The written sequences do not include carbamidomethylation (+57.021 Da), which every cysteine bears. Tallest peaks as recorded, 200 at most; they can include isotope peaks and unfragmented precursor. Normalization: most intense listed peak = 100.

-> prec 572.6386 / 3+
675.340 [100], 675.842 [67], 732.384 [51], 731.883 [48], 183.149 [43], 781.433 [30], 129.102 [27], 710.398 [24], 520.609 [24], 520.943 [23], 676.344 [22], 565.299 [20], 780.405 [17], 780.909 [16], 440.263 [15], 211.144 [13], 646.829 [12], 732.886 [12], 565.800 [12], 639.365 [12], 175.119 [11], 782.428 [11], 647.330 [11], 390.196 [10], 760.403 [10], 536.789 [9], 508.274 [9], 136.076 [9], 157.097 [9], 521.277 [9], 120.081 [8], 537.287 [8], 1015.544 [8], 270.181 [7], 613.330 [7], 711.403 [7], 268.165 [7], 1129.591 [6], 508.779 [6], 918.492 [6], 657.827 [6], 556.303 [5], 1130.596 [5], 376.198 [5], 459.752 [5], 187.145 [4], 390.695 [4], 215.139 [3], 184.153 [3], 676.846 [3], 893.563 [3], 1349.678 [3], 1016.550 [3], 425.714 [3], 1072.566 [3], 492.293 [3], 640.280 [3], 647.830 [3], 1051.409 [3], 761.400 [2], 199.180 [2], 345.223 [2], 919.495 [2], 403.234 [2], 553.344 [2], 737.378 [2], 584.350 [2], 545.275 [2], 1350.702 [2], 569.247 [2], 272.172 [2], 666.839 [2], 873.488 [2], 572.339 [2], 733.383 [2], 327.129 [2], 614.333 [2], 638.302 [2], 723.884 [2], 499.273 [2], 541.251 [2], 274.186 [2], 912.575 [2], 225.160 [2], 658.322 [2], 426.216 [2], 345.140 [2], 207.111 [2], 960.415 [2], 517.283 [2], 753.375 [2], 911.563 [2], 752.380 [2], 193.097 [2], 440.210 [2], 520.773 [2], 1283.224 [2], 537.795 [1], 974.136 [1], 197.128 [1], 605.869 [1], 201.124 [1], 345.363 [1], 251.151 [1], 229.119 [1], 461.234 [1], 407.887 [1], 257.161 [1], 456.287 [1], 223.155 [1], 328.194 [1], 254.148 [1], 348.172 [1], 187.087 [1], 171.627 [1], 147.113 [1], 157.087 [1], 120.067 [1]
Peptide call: GVPLGYGGPHAAFFAVR
ID confidence: confident
Modified residues: none
Calculated mass: 1714.8944 Da
Mass error: -0.2 ppm
Matched intensity: 80%
Protein's organism: Homo sapiens
Measured neutral mass: 1714.894 Da
Peak annotations: [(120.08, "Imm-F"), (129.10, "a2"), (136.08, "Imm-Y"), (157.10, "b2"), (175.12, "y1"), (183.15, "internal-PL-28"), (184.15, "internal-PL-28 13C"), (197.13, "internal-VP"), (211.14, "internal-PL"), (254.15, "b3"), (257.16, "y2-17"), (268.17, "internal-PLG"), (274.19, "y2"), (328.19, "y3-17"), (345.22, "y3"), (459.75, "y8^2+"), (492.29, "y4"), (508.27, "y9^2+"), (508.78, "y9^2+ 13C"), (520.61, "y15^3+"), (520.94, "y15^3+ 13C"), (521.28, "y15^3+ 13C2"), (536.79, "y10^2+"), (537.29, "y10^2+ 13C"), (545.28, "internal-PLGYGG"), (565.30, "y11^2+"), (565.80, "y11^2+ 13C"), (639.37, "y5"), (646.83, "y12^2+"), (647.33, "y12^2+ 13C"), (647.83, "y12^2+ 13C2"), (675.34, "y13^2+"), (675.84, "y13^2+ 13C"), (676.34, "y13^2+ 13C2"), (676.85, "y13^2+ 13C3"), (710.40, "y6"), (711.40, "y6 13C"), (731.88, "y14^2+"), (732.38, "y14^2+ 13C"), (732.89, "y14^2+ 13C2"), (733.38, "y14^2+ 13C3"), (780.41, "y15^2+"), (780.91, "y15^2+ 13C"), (781.43, "y7"), (918.49, "y8"), (919.50, "y8 13C"), (1015.54, "y9"), (1016.55, "y9 13C"), (1072.57, "y10"), (1129.59, "y11"), (1130.60, "y11 13C"), (1349.68, "y13")]

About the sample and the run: The sample was sourced from Homo sapiens. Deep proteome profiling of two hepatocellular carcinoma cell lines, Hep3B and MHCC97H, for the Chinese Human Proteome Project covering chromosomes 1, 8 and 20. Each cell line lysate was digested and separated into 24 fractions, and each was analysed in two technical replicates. The sample: run type: fraction series; strain: Hep3B; material: cells; health: hepatocellular carcinoma; method: Q Exactive, data-dependent LC-MS/MS; fraction: fraction 18. The technique used to fragment the peptides was HCD.